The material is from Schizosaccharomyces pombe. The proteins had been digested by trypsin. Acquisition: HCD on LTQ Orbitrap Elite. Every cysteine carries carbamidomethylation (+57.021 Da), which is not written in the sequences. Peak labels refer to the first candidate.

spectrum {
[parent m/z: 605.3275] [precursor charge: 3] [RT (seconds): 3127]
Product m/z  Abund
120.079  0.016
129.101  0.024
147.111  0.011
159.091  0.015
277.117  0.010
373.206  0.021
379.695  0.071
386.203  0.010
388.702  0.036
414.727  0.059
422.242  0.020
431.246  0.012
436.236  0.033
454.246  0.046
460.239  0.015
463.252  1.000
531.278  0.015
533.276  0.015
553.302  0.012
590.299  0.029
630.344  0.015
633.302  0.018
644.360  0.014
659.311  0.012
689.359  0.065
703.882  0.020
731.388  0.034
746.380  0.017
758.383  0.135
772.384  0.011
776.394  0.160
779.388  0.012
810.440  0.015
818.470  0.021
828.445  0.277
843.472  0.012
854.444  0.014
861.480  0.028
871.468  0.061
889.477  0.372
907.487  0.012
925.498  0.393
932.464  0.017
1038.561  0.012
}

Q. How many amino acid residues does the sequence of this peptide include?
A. It has 17 residues.

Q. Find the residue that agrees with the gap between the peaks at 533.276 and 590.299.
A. The spacing of 57.023 matches glycine (G), whose residue mass is 57.021.

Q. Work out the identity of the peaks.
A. 147.111 is y1, 373.206 is y3, 460.239 is y4, 531.278 is y5, 644.360 is y6, 731.388 is y7, 828.445 is y8, 414.727 is y8^2, 925.498 is y9, 463.252 is y9^2, 386.203 is b3, 533.276 is b4, 590.299 is b5, 689.359 is b6, 776.394 is b7, 388.702 is b7^2, 889.477 is b8, 129.101 is y1-18, 810.440 is y8-18, 907.487 is y9-18, 454.246 is y9-18^2, 120.079 is b2-18^2, 758.383 is b7-18, 379.695 is b7-18^2, 871.468 is b8-18, 436.236 is b8-18^2, 861.480 is a8, 277.117 is internal-EF

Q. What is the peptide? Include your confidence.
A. KQEFGVSLPPSLASPEK (very strong, 99%)